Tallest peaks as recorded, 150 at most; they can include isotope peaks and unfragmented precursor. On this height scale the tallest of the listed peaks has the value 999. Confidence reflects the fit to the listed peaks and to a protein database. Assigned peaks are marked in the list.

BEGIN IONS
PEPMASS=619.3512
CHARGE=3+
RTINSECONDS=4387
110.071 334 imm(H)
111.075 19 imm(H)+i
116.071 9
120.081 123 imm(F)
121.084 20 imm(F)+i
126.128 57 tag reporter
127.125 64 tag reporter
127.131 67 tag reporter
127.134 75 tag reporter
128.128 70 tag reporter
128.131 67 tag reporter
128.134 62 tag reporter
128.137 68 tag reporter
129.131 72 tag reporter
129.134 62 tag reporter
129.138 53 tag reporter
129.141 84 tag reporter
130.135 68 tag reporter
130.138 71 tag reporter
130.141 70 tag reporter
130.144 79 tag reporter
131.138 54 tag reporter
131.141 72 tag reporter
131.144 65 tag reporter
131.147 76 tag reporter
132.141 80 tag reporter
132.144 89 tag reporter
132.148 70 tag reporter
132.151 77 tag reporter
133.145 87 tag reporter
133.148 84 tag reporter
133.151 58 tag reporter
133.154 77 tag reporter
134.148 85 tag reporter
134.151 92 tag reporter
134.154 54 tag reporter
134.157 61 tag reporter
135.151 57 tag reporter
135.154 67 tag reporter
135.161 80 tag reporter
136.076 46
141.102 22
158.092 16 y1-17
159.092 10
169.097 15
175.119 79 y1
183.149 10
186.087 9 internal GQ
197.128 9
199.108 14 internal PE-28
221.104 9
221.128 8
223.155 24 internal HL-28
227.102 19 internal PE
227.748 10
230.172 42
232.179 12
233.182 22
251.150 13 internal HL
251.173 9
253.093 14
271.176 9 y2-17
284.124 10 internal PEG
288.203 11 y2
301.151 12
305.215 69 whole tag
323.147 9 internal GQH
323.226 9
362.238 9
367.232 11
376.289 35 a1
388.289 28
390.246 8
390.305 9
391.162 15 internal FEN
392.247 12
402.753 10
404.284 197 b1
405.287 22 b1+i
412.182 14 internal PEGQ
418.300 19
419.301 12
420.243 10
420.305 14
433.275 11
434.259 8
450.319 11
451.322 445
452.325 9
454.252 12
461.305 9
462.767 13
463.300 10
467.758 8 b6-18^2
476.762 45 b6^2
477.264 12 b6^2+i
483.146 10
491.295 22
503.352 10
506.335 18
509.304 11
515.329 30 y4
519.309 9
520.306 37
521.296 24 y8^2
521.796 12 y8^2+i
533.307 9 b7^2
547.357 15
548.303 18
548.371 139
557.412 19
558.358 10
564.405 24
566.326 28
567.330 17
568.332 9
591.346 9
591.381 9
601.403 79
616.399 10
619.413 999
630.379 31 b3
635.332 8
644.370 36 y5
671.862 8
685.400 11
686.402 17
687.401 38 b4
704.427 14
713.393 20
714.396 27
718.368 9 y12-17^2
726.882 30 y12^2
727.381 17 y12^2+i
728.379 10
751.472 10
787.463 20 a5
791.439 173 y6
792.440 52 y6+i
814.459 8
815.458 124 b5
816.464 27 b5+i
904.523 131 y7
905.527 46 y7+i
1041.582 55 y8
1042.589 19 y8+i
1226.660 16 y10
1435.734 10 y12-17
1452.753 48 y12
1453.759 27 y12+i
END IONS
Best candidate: (tmtpro)-VPEGQHLFENLLR
Confidence in the match: 0.99
Modifications: a TMTpro tag on the N-terminus | Elemental formula: C78[13C]7H135N21[15N]2O23 | Error: +2.2 ppm | Explained intensity: 64%

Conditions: The sample material stems from Homo sapiens. Sample conditions: material: cells. The proteins were cleaved with trypsin. Fragmented using HCD.